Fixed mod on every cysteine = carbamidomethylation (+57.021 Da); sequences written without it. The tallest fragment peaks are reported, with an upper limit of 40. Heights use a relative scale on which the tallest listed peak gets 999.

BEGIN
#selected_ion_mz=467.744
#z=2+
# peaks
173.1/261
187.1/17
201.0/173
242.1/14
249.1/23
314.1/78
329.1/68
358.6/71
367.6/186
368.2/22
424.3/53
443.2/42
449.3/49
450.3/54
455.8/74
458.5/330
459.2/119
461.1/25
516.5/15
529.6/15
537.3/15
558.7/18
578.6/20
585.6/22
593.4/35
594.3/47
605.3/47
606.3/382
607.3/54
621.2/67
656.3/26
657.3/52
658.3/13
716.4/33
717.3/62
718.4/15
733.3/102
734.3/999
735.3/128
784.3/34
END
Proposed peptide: SLQYEYK[+4.0251]
P(correct): 0.99
Modifications: a SILAC label on K7 | Theoretical neutral mass: 933.4746 Da | Matched intensity: 77% | Bonds covered: 6 of 6 | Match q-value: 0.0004 | Protein: U5 small nuclear ribonucleoprotein 200 kDa helicase (SNRNP200, O75643) | Location: 8-14 | Residues the ladder does not order: none
Assigned peaks:
314.1	y2
443.2	y3
606.3	y4
734.3	y5
367.6	y5^2+
424.3	y6^2+
201.0	b2
329.1	b3
621.2	b5
784.3	b6
716.4	y5-18
717.3	y5-17
173.1	a2
458.5	precursor-18^2+
607.3	y4 13C
718.4	y5-17 13C
735.3	y5 13C

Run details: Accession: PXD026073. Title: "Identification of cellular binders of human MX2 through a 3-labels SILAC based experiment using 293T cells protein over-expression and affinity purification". The material is from Homo sapiens. Sample details: strain: 293T; material: cell lysate; extract: streptavidin affinity purification. The digestion used trypsin. The peptides were measured on LTQ Orbitrap Velos. The fragment scans are low resolution (about ±0.5 m/z).